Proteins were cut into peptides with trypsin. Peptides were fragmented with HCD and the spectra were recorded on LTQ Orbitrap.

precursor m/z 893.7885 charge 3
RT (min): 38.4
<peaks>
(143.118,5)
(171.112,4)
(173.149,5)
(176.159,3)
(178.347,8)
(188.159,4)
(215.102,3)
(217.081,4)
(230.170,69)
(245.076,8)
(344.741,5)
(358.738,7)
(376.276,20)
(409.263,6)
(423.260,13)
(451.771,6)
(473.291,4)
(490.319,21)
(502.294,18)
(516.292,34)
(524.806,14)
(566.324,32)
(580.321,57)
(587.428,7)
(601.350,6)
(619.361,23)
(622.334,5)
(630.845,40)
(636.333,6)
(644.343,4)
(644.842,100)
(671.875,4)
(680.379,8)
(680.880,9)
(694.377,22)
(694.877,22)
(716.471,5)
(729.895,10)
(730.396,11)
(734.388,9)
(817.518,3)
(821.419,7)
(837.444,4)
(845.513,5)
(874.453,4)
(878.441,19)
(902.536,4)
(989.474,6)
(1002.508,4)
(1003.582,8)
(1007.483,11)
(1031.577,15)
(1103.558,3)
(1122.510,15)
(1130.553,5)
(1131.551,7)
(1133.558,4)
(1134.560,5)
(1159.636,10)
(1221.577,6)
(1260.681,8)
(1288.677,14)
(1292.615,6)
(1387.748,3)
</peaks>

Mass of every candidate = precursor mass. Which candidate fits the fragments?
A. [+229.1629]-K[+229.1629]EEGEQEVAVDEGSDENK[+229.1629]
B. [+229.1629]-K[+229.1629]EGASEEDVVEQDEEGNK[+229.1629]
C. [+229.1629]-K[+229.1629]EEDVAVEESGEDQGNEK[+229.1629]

Choice A, [+229.1629]-K[+229.1629]EEGEQEVAVDEGSDENK[+229.1629]. Matched b and y ions stand at 26 for A, 6 for B and 8 for C.

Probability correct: 0.99
Identified fragments: y1 376.276; y2 490.319; y3 619.361; y4 734.388; y5 821.419; y6 878.441; y7 1007.483; y8 1122.510; y9 1221.577; y10 1292.615; b1 587.428; b2 716.471; b2++ 358.738; b3 845.513; b3++ 423.260; b4 902.536; b4++ 451.771; b5 1031.577; b5++ 516.292; b6 1159.636; b6++ 580.321; b7 1288.677; b7++ 644.842; b8 1387.748; b8++ 694.377; b9++ 729.895; y2-NH3 473.291; y3-H2O 601.350; y7-H2O 989.474; b7-NH3++ 636.333; a3 817.518; a5 1003.582; a7 1260.681; int. VA-CO 143.118; int. VA 171.112; int. VD 215.102; int. DE-CO 217.081; int. DE 245.076; whole tag 230.170; b8++ M+1 694.877; b9++ M+1 730.396